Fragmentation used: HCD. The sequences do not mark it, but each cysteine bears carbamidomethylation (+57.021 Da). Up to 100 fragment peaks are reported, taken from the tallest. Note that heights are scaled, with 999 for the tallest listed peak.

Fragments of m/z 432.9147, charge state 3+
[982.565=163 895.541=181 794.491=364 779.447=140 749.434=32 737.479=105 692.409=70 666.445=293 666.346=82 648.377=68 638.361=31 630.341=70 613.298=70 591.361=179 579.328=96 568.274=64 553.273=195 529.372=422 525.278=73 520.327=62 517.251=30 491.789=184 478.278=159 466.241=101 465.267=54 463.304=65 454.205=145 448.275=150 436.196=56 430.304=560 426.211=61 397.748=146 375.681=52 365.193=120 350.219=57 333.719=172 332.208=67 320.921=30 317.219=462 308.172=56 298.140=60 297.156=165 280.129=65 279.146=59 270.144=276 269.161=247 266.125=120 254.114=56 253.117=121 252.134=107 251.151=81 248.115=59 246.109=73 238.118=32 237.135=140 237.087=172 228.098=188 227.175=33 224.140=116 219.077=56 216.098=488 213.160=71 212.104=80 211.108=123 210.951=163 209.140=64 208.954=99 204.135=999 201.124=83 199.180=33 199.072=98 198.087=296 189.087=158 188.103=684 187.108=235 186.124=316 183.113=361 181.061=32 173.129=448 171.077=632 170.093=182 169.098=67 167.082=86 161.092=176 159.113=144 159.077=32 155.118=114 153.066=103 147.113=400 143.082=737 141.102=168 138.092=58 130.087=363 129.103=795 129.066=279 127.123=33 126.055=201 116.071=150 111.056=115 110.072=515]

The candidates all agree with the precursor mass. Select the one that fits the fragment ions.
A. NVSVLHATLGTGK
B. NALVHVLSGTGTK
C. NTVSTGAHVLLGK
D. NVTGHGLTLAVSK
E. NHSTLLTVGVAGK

C = NTVSTGAHVLLGK. The matched b and y ions number 2 for A, 1 for B, 14 for C, 3 for D and 5 for E.

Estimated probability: 99%
Fragment assignments:
204.135 → y(2)
129.103 → y(1)-H2O
188.103 → a(2)
171.077 → internal ST-H2O
430.304 → y(4)
110.072 → imm H
216.098 → b(2)
317.219 → y(3)
173.129 → internal TV-CO
529.372 → y(5)
147.113 → y(1)
794.491 → y(8)
130.087 → y(1)-NH3
183.113 → internal TV-H2O
186.124 → y(2)-H2O
198.087 → b(2)-H2O
129.066 → internal GA
187.108 → y(2)-NH3
228.098 → internal STG-H2O
491.789 → y(10)^2+
895.541 → y(9)
161.092 → internal ST-CO
333.719 → y(6)^2+
297.156 → b(3)-H2O
982.565 → y(10)
189.087 → internal ST
448.275 → y(9)^2+
397.748 → y(8)^2+
159.113 → y(3)^2+
237.135 → internal HV
365.193 → internal GAHV
266.125 → internal GAH
199.072 → b(2)-NH3
201.124 → internal TV
246.109 → internal STG
213.160 → internal VL
613.298 → b(7)-H2O
463.304 → internal HVLL
209.140 → internal HV-CO
298.140 → b(3)-NH3
350.219 → internal HVL
308.172 → internal AHV
375.681 → b(8)-H2O^2+
227.175 → internal LL
199.180 → internal LL-CO
159.077 → internal TG